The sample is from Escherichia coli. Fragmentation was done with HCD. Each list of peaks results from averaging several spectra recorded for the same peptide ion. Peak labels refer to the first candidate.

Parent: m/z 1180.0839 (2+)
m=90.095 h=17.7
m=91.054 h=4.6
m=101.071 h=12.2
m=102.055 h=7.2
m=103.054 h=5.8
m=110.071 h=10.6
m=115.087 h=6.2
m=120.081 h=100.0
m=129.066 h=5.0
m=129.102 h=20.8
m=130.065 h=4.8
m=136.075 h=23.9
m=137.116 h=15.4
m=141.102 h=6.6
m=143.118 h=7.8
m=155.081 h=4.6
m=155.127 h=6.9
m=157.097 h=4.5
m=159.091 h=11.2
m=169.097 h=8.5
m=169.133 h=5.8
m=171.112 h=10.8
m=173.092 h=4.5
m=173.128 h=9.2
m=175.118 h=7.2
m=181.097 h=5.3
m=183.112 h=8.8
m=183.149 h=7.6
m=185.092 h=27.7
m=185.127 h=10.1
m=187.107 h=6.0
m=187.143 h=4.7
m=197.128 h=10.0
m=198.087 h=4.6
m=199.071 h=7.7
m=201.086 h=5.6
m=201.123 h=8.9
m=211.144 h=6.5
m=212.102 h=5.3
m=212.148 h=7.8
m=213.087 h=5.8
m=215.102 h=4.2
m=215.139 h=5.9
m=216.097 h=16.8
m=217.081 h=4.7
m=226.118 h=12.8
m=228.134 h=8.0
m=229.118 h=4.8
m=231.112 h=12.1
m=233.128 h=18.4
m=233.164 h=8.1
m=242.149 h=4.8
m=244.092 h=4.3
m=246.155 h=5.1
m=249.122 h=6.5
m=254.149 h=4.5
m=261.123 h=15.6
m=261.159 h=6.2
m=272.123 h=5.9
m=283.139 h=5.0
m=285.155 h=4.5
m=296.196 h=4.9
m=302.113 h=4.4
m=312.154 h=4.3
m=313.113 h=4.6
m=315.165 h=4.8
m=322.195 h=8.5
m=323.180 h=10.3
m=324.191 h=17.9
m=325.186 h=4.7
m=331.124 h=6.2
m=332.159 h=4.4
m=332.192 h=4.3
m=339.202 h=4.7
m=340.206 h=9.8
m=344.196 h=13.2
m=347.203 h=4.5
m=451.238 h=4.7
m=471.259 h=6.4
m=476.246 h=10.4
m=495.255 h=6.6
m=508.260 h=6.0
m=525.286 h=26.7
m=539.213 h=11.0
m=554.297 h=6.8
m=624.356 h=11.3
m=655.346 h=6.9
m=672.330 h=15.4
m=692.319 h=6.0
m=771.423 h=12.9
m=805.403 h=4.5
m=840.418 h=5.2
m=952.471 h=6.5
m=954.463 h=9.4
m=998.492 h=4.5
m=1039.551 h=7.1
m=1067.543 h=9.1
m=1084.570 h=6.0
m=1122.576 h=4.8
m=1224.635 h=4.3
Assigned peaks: y2+ 187.107 | y3+ 315.165 | b2+ 228.134 | y2-H2O+ 169.097 | b3-NH3+ 324.191 | b4-NH3+ 471.259 | a1+ 101.071 | imm(F) 120.081 | imm(Y) 136.075
Possible peptides: {"QVLFTTPYYDNSALFVGQQGK[-17.0265]": 0.60}